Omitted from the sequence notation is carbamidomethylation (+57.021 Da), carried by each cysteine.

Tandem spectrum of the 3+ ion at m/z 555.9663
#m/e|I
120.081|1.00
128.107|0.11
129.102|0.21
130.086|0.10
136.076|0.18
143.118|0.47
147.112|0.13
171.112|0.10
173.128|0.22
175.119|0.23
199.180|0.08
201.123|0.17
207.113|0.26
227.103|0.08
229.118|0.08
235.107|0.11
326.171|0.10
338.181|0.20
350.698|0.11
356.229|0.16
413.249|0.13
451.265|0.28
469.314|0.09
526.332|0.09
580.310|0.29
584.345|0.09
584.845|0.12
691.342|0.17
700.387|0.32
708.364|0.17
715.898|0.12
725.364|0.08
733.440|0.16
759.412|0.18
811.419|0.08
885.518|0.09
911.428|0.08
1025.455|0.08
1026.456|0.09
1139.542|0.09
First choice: ATK[GG]YFLQPEVLDK (90%)
Modified residues: a diglycine remnant of ubiquitin on K3; Molecular formula: C77H120N18O23; Matched intensity: 33%; Cleavages seen: 3 of 12; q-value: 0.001; Measured neutral mass: 1664.877 Da
Fragment annotation:
imm. F: 120.081
y6+: 700.387
y1-H2O+: 129.102
imm. Y: 136.076
y1+: 147.112
y6++: 350.698
y1-NH3+: 130.086
internal PEV: 326.171
b5+: 725.364
y7-NH3+: 811.419

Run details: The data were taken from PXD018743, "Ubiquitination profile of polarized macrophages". Sample species: Mus musculus. Conditions of this sample: material: macrophages; treatment: vehicle (PBS); extract: K-ε-GG ubiquitin remnant peptide enrichment. Cleavage enzyme: trypsin. Fragmentation: HCD; instrument: Q Exactive.